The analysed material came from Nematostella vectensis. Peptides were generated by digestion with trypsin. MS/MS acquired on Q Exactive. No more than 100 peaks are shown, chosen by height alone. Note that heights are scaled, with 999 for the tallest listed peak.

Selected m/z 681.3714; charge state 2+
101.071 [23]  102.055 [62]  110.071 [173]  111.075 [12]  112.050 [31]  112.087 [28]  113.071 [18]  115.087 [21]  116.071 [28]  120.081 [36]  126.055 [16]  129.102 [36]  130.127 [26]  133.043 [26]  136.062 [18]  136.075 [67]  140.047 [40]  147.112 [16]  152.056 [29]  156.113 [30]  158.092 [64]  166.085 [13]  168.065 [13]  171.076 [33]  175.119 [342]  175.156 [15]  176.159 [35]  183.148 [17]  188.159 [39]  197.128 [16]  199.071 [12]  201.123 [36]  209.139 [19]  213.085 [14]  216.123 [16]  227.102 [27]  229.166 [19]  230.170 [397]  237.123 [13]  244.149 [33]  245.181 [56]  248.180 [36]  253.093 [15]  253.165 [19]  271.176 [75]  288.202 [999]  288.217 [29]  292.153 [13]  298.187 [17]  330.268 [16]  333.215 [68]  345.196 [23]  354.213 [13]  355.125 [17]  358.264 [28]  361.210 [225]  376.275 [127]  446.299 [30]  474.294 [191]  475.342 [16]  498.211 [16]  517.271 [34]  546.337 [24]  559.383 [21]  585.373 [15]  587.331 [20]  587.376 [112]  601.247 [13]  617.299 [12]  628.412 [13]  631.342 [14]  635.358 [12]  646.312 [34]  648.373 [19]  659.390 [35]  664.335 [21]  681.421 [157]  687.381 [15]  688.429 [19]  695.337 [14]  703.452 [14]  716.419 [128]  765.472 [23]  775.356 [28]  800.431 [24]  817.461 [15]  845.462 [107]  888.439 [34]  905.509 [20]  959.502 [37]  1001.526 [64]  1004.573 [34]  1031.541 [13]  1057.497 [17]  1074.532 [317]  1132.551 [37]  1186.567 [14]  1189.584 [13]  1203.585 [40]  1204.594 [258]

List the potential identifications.
#1 [TMT6plex]-MILEENDIR: secure, 99%

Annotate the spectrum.
102.055 [imm E] | 112.087 [imm R-NH3] | 158.092 [y1-NH3] | 175.119 [y1] | 230.170 [intact tag] | 271.176 [y2-NH3] | 288.202 [y2] | 333.215 [a1] | 361.210 [b1] | 446.299 [a2] | 474.294 [b2] | 517.271 [y4] | 559.383 [a3] | 587.376 [b3] | 646.312 [y5] | 688.429 [a4] | 716.419 [b4] | 775.356 [y6] | 817.461 [a5] | 845.462 [b5] | 888.439 [y7] | 959.502 [b6] | 1001.526 [y8] | 1057.497 [b7-NH3] | 1074.532 [b7]

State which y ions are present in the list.
y1, y2, y4, y5, y6, y7 and y8.

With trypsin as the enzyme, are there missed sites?
No, none.